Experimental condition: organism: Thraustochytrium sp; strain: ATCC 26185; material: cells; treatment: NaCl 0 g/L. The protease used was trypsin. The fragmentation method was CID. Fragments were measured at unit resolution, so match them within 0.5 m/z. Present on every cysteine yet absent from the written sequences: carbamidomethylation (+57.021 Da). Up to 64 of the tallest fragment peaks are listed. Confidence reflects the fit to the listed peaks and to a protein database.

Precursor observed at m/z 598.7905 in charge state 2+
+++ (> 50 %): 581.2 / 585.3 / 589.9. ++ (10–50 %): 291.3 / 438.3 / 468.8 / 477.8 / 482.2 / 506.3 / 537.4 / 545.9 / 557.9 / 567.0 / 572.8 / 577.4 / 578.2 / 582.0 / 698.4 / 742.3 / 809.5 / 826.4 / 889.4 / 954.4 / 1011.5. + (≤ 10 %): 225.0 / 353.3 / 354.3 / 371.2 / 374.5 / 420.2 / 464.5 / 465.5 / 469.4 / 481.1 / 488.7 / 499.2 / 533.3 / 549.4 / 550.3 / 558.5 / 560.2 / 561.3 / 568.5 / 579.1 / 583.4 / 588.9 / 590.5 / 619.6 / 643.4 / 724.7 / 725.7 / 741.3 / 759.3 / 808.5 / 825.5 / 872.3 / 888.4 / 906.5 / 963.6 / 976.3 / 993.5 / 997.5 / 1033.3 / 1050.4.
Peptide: ANGQQLFM(ox)SGK
Conf.: very high, 99%
Other possibilities: n/a
Modifications: oxidation on M8
Formula: C50H81N15O17S
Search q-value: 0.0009
Observed mass: 1195.566 Da
Labelled peaks: 225.0 is b3-H2O+, 291.3 is y3+, 353.3 is b4-H2O+, 371.2 is b4+, 420.2 is y4-H2O+, 438.3 is y4+, 468.8 is y8-H2O++, 477.8 is y8++, 482.2 is b5-NH3+, 499.2 is b5+, 506.3 is y9++, 585.3 is y5+, 589.9 is p-H2O++, 698.4 is y6+, 741.3 is b7-H2O+, 742.3 is b7-NH3+, 759.3 is b7+, 808.5 is y7-H2O+, 809.5 is y7-NH3+, 826.4 is y7+, 888.4 is b8-H2O+, 889.4 is b8-NH3+, 906.5 is b8+, 954.4 is y8+, 1011.5 is y9+, 1050.4 is b10+